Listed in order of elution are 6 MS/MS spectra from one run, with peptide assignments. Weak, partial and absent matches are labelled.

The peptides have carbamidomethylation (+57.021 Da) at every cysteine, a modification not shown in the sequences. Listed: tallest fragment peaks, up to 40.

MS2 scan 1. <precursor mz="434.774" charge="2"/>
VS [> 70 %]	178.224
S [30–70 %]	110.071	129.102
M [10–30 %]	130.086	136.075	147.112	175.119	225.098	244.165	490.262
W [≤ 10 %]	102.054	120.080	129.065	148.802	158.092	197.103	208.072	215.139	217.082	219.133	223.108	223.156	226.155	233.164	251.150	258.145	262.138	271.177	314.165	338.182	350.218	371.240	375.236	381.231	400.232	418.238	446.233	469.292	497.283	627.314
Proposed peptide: not identified

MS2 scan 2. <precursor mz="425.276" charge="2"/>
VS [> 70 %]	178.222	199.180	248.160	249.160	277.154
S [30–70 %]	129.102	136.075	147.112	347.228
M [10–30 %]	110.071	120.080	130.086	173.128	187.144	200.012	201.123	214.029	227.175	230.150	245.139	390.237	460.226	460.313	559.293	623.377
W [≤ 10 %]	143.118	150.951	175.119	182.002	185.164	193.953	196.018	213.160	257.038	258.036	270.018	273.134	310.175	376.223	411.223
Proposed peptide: LIYIVTK
Match confidence: fairly confident, 85%
Fragment ions:
129.10	y(1)-H2O
130.09	y(1)-NH3
136.08	imm Y
147.11	y(1)
199.18	a(2)
227.18	b(2)
230.15	y(2)-H2O
248.16	y(2)
347.23	y(3)
376.22	internal-YIV
390.24	b(3)
460.31	y(4)
623.38	y(5)

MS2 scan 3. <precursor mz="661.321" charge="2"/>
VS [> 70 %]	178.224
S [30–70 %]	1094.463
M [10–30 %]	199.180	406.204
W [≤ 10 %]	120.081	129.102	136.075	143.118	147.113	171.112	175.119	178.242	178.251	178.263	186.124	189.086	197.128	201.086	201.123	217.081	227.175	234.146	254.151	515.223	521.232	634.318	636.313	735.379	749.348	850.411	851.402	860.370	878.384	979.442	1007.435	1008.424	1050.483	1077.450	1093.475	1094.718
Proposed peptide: GLTAEDVNEAFR
Match confidence: fairly confident, 90%
Fragment ions:
120.08	imm F
143.12	a(2)
171.11	b(2)
175.12	y(1)
254.15	b(3)-H2O
636.31	y(5)
735.38	y(6)
850.41	y(7)
979.44	y(8)
1050.48	y(9)

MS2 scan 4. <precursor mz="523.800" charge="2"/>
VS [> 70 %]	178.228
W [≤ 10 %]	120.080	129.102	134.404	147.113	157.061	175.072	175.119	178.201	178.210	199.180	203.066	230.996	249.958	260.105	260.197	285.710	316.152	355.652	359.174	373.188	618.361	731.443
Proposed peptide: SDLLCVVIK
Match confidence: fairly confident, 90%
Fragment ions:
129.10	y(1)-H2O
147.11	y(1)
175.07	a(2)
203.07	b(2)
260.20	y(2)
316.15	b(3)
618.36	y(5)
731.44	y(6)

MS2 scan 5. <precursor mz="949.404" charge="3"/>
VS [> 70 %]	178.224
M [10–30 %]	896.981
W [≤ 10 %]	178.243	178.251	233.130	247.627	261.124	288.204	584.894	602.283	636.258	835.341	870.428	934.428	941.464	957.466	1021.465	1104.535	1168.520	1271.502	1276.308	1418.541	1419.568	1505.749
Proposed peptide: FSAYDNHGSYEFPYFSPAM(ox)DETVR
Match confidence: fairly confident, 90%
Fragment ions:
602.28	y(5)-NH3
636.26	b(11)²⁺
835.34	b(7)
934.43	y(8)
957.47	y(9)-CH4SO
1021.47	y(9)
1104.54	y(10)-CH4SO
1168.52	y(10)
1271.50	b(11)
1418.54	b(12)

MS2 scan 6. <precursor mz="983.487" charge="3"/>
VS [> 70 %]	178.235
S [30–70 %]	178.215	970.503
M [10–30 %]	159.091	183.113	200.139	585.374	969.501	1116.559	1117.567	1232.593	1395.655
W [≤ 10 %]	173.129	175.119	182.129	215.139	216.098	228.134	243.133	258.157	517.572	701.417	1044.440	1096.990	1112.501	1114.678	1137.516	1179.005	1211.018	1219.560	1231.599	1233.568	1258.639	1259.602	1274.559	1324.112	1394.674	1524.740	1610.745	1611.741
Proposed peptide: unknown

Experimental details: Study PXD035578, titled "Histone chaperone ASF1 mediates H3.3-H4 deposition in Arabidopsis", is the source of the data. Sample species: Arabidopsis thaliana. The study asks whether the Arabidopsis histone chaperone ASF1 works with the HIRA (H3.3) or CAF-1 (H3.1) deposition pathway. Immunoprecipitation-mass spectrometry of tagged ASF1A and ASF1B from inflorescences identified interacting proteins, alongside genetic, chromatin and transcriptomic analyses of asf1 mutants. Sample conditions: strain: Col-0; method: IP-MS, 140 min gradient, Orbitrap. Digestion: trypsin. MS/MS fragmentation: HCD.